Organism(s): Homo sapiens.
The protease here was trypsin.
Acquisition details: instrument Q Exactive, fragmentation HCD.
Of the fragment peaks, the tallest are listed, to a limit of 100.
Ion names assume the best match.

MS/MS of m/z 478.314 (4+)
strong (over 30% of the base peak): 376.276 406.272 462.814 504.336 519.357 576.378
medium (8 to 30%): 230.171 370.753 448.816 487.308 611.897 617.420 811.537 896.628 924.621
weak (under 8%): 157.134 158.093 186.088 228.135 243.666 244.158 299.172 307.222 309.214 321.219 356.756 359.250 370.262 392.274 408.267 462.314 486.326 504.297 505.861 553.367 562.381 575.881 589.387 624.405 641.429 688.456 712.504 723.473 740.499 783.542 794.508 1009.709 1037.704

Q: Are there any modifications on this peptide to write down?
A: The answer is yes: a TMT 6/10/11-plex tag on the N-terminus and a TMT 6/10/11-plex tag on K14.

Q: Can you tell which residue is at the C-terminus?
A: Lysine, symbol K.

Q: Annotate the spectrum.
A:
158.09,int NA-CO
186.09,int NA
228.14,int IN
230.17,whole tag
244.16,y2-NH3²⁺
299.17,int INA
309.21,y3²⁺
321.22,b4²⁺
359.25,y1-NH3
370.75,b5²⁺
376.28,y1
406.27,b6²⁺
462.81,b7²⁺
486.33,y2-H2O
487.31,y2-NH3
504.34,y2
519.36,b8²⁺
553.37,b3-NH3
576.38,b9²⁺
611.90,b10²⁺
617.42,y3
624.41,b4-NH3
641.43,b4
688.46,y4
712.50,a5
723.47,b5-NH3
740.50,b5
783.54,a6
794.51,b6-NH3
811.54,b6
896.63,a7
924.62,b7
1009.71,a8
1037.70,b8

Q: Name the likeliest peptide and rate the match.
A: (tmt)-RLAAVALINAAIQK(tmt)
Conf.: 99%
Competing matches: none

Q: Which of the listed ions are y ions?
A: y1, y2, y3 and y4.

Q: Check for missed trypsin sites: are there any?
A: The count is 1, after R1.